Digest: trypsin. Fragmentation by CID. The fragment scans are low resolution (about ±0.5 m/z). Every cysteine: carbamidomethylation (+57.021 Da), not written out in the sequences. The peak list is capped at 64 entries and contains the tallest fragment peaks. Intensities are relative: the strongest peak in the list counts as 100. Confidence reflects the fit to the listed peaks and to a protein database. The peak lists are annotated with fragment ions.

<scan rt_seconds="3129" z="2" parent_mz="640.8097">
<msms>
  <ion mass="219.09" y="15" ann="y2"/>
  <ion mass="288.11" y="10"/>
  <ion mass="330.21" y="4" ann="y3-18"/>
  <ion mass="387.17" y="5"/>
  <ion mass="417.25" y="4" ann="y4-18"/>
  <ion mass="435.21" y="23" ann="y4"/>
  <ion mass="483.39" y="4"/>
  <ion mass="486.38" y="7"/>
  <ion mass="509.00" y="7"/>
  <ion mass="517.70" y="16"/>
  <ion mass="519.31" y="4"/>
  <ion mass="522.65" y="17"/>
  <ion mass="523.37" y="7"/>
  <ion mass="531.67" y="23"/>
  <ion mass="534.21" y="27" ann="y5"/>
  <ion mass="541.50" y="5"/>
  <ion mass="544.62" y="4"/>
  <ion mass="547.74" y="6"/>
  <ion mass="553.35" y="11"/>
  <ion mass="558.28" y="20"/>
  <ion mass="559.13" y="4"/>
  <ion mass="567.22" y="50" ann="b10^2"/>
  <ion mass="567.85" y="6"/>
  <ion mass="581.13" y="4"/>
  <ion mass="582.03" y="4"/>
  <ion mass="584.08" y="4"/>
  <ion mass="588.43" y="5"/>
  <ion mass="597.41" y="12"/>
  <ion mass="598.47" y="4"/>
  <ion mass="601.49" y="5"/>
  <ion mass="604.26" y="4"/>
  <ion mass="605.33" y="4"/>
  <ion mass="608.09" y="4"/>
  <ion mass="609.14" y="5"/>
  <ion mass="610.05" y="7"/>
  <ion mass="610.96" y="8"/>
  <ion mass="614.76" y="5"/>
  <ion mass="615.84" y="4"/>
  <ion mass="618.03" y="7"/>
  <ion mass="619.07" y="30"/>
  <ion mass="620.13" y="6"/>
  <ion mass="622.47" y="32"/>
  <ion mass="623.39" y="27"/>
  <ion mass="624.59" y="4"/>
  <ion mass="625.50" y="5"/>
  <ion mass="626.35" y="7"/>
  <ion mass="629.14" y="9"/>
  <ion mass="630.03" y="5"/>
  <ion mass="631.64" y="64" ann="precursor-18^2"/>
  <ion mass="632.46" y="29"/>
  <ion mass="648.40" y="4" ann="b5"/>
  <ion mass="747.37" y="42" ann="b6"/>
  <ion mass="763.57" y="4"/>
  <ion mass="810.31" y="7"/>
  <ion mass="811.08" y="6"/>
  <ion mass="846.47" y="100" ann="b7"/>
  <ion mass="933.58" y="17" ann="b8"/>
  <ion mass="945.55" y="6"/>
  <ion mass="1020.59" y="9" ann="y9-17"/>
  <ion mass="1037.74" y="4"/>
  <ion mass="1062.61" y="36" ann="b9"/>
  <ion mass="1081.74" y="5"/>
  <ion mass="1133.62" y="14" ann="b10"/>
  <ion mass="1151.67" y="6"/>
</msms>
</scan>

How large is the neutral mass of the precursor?
Multiplying (m/z − 1.00728) by 2 gives a neutral mass of 1279.605 Da.

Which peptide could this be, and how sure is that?
NERFTVVSEAE
Confidence in the match: 99%
Close rivals: none close

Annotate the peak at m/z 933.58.
You are looking at b8 at m/z 933.58, which corresponds to the first 8 residues (NERFTVVS), charge 1+.

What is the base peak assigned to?
The peak at m/z 846.47 is b7: the first 7 residues (NERFTVV), charge 1+.